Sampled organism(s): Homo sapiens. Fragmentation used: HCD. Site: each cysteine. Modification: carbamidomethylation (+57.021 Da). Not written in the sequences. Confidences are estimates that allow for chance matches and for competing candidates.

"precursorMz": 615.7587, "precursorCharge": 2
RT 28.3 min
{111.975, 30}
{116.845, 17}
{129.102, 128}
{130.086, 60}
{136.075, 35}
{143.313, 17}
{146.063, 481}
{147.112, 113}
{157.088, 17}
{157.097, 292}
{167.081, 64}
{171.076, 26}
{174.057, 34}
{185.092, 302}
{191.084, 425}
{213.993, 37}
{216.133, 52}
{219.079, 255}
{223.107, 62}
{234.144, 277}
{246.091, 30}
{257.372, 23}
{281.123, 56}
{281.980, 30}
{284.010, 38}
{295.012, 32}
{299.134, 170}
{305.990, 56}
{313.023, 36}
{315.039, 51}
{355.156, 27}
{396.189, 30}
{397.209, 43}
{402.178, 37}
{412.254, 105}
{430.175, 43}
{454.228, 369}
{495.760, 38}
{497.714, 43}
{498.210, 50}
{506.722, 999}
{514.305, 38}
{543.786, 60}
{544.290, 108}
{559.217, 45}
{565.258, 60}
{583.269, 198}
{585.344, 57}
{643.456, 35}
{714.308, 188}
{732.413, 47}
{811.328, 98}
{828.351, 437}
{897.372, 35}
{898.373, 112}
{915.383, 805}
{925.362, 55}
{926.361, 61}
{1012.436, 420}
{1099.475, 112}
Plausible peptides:
1) MSPSNMEGYSK (0.99)
Mods: none; Monoisotopic mass: 1229.5057 Da; Error: -2.3 ppm; Share of listed intensity explained: 78%; Bond coverage: 10 of 10; Measured neutral mass: 1229.503 Da
Explained peaks:
y1 147.11
y2 234.14
y3 397.21
y4 454.23
y5 583.27
y6 714.31
y7 828.35
y8 915.38
y9 1012.44
y9++ 506.72
y10 1099.48
b2 219.08
y1-H2O 129.10
y1-NH3 130.09
y2-H2O 216.13
y5-H2O 565.26
y7-NH3 811.33
y8-H2O 897.37
y9-H2O++ 497.71
y9-NH3++ 498.21
a2 191.08
SP-CO internal 157.10
SP-H2O internal 167.08
SP internal 185.09
NM internal 246.09
PSN-H2O internal 281.12
PSN internal 299.13
PSNM internal 430.18
PSNME internal 559.22
immonium Y 136.08